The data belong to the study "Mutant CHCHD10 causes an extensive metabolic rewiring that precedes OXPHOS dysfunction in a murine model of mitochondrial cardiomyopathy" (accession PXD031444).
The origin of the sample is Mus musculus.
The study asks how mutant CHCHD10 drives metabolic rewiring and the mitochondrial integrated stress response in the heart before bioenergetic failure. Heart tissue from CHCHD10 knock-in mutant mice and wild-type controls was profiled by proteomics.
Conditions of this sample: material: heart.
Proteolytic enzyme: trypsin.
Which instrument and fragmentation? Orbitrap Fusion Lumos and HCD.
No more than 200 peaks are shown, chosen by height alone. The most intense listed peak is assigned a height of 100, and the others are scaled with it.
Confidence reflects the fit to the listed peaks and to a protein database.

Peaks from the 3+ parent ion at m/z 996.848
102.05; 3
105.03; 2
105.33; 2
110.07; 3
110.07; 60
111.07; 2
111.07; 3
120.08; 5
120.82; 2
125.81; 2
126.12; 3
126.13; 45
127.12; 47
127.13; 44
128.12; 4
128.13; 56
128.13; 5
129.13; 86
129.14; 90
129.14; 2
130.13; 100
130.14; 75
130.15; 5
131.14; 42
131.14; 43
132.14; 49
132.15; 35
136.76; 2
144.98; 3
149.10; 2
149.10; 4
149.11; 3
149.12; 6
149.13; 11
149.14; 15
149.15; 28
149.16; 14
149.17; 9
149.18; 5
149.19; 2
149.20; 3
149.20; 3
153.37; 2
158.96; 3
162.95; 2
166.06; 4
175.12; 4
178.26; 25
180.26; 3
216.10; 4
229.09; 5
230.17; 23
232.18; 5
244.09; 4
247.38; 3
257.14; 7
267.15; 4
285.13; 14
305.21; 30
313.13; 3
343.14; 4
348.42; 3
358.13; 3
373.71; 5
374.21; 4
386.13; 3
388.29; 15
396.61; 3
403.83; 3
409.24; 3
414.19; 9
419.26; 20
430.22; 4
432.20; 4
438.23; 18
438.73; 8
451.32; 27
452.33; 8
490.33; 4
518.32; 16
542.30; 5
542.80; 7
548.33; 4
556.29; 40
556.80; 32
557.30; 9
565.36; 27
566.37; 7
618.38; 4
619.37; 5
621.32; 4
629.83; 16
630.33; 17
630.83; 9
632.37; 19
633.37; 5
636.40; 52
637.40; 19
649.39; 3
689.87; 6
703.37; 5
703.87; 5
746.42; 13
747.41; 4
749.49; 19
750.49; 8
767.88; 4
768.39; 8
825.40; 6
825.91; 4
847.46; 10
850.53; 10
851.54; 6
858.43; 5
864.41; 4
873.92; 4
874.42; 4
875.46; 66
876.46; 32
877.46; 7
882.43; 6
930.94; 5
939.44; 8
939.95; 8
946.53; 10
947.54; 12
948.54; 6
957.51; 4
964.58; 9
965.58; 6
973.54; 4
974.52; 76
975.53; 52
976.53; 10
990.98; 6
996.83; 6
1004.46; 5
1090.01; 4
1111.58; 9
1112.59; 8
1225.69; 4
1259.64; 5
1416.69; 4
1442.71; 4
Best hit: (+304.21)-NVNNEVHFFEN(+0.98)NNFNTIANK(+304.21) (75%); alternatively (+304.21)-NVNNEVHFFENN(+0.98)NFNTIANK(+304.21) (15%); alternatively (+304.21)-NVNNEVHFFENNNFNTIANK(+304.21) via the M+1 peak (5%)
Taxon: Mus musculus
Interpreted peaks, taking the likeliest candidate: reporter ion (130.13), reporter ion (129.14), reporter ion (129.13), b_6 (974.52), reporter ion (130.14), b_5 (875.46), H immonium (110.07), reporter ion (128.13), y_3 (636.40), b_6 iso1 (975.53), reporter ion (132.14), reporter ion (127.12), reporter ion (126.13), reporter ion (127.13), reporter ion (131.14), reporter ion (131.14), b_7 2+ (556.29), reporter ion (132.15), b_5 iso1 (876.46), b_7 2+ iso1 (556.80), intact tag (305.21), y_1 (451.32), y_2 (565.36), b_1 (419.26), y_3 iso1 (637.40), y_4 (749.49), b_3 (632.37), b_8 2+ iso1 (630.33), b_8 2+ (629.83), b_2 (518.32), internal HF (285.13), b_4 (746.42), y_6-NH3 (947.54), a_6 (946.53), y_5 (850.53), b_6 iso2 (976.53), a_5 (847.46), y_6 (964.58), b_7 2+ iso2 (557.30), b_8 2+ iso2 (630.83), b_7 (1111.58), b_13 2+ (939.44), b_7 iso1 (1112.59), y_4 iso1 (750.49), b_13 2+ iso1 (939.95), y_1 iso1 (452.33), internal HF-CO (257.14), b_5 iso2 (877.46), y_2 iso1 (566.37), y_6-NH3 iso1 (948.54), b_11 2+ (825.40), y_5 iso1 (851.54), b_12 2+ (882.43), y_6 iso1 (965.58), internal NN (229.09), F immonium (120.08), b_5-NH3 (858.43), b_13-NH3 2+ (930.94), y_3-NH3 (619.37), b_3 iso1 (633.37), reporter ion (128.13), b_9 2+ iso1 (703.87), b_14-NH3 2+ (1004.46), reporter ion (130.15), b_9 2+ (703.37), b_11 2+ iso1 (825.91), b_12-NH3 2+ (873.92), b_12-NH3 2+ iso1 (874.42), reporter ion (128.12), a_2 (490.33), internal NE (244.09), b_6-NH3 (957.51), internal HFF (432.20), internal NT (216.10), y_8 (1225.69), y_2-NH3 (548.33), b_10 2+ (767.88), b_8-NH3 2+ (621.32), E immonium (102.05), H immonium iso1 (111.07), internal NNE (358.13), reporter ion (126.12), reporter ion (129.14)